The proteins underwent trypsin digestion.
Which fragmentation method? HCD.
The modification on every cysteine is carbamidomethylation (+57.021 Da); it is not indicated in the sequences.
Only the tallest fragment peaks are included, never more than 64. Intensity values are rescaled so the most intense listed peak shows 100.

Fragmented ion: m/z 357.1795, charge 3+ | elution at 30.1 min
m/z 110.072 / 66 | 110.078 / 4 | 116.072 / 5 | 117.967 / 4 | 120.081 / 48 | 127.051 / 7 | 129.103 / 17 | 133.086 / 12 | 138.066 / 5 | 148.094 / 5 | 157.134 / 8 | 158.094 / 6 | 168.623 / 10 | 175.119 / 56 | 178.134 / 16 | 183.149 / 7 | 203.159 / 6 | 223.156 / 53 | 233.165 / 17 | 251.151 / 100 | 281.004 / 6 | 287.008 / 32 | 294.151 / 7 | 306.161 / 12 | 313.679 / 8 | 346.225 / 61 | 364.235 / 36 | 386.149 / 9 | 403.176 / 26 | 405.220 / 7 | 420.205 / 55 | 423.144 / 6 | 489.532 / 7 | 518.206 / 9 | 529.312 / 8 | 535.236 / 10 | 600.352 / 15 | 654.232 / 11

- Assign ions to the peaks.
  110.072 = imm. H | 158.094 = y1-NH3 | 175.119 = y1 | 223.156 = a2 | 251.151 = b2 | 306.161 = y2 | 346.225 = b3-H2O | 364.235 = b3 | 403.176 = y3-NH3 | 420.205 = y3 | 518.206 = y4-NH3 | 535.236 = y4

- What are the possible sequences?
  HLLNGDNMR (near certain)

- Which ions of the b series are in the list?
  b2 and b3.

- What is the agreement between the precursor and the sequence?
  We calculate m/z 357.1784, so the error is +3.0 ppm.

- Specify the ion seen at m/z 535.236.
  m/z 535.236 is identified as y4, representing the last 4 residues (DNMR), charge 1+.

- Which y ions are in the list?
  y1, y2, y3 and y4.